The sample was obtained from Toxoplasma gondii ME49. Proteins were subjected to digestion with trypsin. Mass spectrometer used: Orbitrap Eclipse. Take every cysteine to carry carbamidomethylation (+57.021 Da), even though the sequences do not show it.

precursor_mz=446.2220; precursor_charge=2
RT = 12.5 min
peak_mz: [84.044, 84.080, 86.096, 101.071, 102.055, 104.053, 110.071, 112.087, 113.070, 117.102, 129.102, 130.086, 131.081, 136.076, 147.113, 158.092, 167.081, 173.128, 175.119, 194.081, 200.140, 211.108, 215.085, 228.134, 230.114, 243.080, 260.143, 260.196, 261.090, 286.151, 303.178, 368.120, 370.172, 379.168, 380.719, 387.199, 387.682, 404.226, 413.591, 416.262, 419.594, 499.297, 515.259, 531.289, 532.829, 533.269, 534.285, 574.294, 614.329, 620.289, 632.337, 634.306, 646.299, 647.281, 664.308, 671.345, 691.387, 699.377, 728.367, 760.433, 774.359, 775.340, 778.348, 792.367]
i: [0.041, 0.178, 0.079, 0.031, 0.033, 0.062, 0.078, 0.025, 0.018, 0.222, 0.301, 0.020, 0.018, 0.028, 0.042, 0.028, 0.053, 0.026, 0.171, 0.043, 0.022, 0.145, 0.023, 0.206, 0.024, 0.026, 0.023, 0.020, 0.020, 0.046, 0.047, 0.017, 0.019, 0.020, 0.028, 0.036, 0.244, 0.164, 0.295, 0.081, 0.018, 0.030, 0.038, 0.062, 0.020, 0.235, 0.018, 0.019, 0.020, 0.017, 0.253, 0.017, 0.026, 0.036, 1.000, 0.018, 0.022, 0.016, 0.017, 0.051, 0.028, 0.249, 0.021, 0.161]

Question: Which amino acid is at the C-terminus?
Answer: Arginine, i.e. R.

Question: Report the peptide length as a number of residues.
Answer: Its length is 7 residues.

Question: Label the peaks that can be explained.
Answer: 175.119: y1; 303.178: y2; 404.226: y3; 533.269: y4; 664.308: y5; 792.367: y6; 228.134: b2; 158.092: y1-NH3; 286.151: y2-NH3; 387.199: y3-NH3; 515.259: y4-H2O; 646.299: y5-H2O; 647.281: y5-NH3; 774.359: y6-H2O; 775.340: y6-NH3; 387.682: y6-H2O²⁺; 211.108: b2-NH3; 200.140: a2; 230.114: internal TQ; 243.080: internal ME-H2O; 261.090: internal ME; 84.044: Imm-E-H2O; 101.071: Imm-Q; 102.055: Imm-E; 104.053: Imm-M; 112.087: Imm-R-NH3

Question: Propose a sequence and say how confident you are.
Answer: VQMETQR
Conf.: very high